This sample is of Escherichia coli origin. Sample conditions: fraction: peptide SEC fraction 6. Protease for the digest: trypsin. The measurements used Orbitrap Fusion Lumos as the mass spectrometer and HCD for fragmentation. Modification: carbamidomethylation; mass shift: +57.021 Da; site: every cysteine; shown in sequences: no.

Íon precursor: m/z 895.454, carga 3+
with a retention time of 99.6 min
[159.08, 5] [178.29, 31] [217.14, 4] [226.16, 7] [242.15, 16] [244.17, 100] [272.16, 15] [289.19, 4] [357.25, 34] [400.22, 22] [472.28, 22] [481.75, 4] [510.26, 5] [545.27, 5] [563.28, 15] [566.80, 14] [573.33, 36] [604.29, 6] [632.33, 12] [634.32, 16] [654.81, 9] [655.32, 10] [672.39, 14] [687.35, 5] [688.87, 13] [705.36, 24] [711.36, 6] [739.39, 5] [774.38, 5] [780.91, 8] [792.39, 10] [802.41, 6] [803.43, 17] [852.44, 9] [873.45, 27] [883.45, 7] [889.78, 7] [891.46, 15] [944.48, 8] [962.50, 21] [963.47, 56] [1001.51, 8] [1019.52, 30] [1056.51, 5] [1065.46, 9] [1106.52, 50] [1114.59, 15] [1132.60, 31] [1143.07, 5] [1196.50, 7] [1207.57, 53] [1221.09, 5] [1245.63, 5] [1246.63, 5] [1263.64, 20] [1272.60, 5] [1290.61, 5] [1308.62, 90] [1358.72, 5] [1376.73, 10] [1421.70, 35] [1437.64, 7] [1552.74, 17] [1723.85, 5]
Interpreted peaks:
159.08,b2
226.16,y2-H2O
242.15,internal LQ
244.17,y2
272.16,b3
357.25,y3
400.22,b4
472.28,y4
545.27,b5-H2O
563.28,b5
573.33,y5
604.29,y10^2+
634.32,b6
654.81,y11^2+
655.32,y11^2+ M+1
672.39,y6
687.35,b7-H2O
705.36,b7
711.36,y12^2+
774.38,b8-H2O
792.39,b8
803.43,y7
873.45,b9-H2O
889.78,parent-NH3^3+
891.46,b9
944.48,b10-H2O
962.50,b10
963.47,y8
1001.51,b11-H2O
1019.52,b11
1106.52,y9
1114.59,b12-H2O
1132.60,b12
1143.07,y21^2+
1207.57,y10
1245.63,b13-H2O
1246.63,b13-H2O M+1
1263.64,b13
1290.61,y11-H2O
1308.62,y11
1358.72,b14-H2O
1376.73,b14
1421.70,y12
1552.74,y13
Rank 1: SALQYAASVAGLMITTE[+14.0157]CMVTDLPK
Est. probability: 90%
PTMs: methylation on E17
Calculated mass: 2683.3271 Da
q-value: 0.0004
Protein: Chaperonin GroEL (groEL, P0A6F7)
Position in protein: 502-526
Order taken from the database: S1-A2, P24-K25